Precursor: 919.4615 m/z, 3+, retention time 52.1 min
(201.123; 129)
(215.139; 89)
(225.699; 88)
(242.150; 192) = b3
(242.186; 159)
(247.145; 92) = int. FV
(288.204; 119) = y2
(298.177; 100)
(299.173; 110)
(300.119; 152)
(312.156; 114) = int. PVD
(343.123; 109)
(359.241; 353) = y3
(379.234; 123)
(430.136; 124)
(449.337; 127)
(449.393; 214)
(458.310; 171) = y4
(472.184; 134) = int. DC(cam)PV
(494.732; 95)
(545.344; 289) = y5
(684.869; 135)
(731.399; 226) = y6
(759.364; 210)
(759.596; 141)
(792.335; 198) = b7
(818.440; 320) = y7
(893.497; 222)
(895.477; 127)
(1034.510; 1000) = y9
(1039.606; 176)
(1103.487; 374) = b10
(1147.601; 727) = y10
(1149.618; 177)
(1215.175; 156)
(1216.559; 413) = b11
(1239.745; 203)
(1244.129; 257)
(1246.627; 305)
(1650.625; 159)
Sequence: AVAFQDC(cam)PVDLFFVLDTSE(cam)SVALR
Assignment confidence: 90%
Backbone bonds with an ion: 12 of 23
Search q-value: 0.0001
Observed mass: 2755.363 Da

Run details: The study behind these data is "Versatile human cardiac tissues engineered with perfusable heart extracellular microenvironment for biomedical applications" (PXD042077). Sample from Sus scrofa domesticus. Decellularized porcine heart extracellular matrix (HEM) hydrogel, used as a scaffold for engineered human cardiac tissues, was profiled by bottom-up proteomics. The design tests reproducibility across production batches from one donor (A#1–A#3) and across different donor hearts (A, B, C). Porcine hearts decellularized and processed to ECM hydrogel; bottom-up proteomics digestion; LC-MS/MS on Q Exactive HF. The sample: material: decellularized heart extracellular matrix hydrogel. Protease for the digest: trypsin. Note that the data were acquired on Q Exactive HF with HCD fragmentation.